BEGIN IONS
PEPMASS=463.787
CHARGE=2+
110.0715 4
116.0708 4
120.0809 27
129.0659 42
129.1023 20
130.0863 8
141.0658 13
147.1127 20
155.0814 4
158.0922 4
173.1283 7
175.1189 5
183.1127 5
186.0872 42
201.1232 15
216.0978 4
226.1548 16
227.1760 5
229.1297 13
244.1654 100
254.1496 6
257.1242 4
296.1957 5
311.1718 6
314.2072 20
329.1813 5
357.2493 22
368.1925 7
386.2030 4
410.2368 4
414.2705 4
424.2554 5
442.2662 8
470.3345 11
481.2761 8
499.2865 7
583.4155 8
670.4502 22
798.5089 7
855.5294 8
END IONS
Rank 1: AGGASLLLPK
Chance of being right: 99%
Chemical formula: C42H75N11O12; Monoisotopic mass: 925.5597 Da; Matched intensity: 78%; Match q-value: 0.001; Stretches of unproven order: none
Labelled peaks: 129.0659 b2 | 129.1023 y1-H2O | 130.0863 y1-NH3 | 147.1127 y1 | 158.0922 a3 | 173.1283 internal SL-CO | 183.1127 internal SL-H2O | 186.0872 b3 | 201.1232 internal SL | 216.0978 internal GAS | 226.1548 y2-H2O | 227.1760 internal LL | 229.1297 a4 | 244.1654 y2 | 257.1242 b4 | 296.1957 internal SLL-H2O | 314.2072 internal SLL | 329.1813 internal GASL | 357.2493 y3 | 470.3345 y4 | 583.4155 y5 | 670.4502 y6 | 798.5089 y8 | 855.5294 y9

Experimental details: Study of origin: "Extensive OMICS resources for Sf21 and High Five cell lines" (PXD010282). The study's record names Spodoptera frugiperda and Trichoplusia ni. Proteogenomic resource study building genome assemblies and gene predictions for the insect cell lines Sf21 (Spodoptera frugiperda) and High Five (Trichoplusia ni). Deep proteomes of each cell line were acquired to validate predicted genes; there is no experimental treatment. The sample: strain: Sf21; material: cells; extract: tryptic peptides, high pH reversed-phase prefractionated; method: MaxQuant Andromeda peak list, HCD FTMS. The protein sample was treated with trypsin for digestion. Multiply charged fragments may be listed at their singly charged m/z, since the data were charge-deconvoluted.